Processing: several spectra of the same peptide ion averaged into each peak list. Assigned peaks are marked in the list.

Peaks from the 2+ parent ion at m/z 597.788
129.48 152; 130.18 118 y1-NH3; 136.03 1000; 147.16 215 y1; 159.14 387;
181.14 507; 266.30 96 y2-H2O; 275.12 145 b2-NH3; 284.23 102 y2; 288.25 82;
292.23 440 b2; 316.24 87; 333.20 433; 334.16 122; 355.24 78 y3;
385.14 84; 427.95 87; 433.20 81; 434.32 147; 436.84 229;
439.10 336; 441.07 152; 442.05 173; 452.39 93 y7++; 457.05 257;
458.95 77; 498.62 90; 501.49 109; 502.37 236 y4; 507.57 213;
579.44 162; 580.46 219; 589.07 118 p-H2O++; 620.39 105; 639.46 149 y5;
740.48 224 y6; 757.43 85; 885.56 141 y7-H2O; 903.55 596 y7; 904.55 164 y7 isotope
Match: YQYTHFAHK [99%]
Chemical formula: C57H75N15O14; Share of listed intensity explained: 35%; Residues the ladder does not order: Y1-Q2

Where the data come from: organism=Zea mays. The peptide ions were fragmented by HCD. MS2 resolution: low (0.5 m/z tolerance).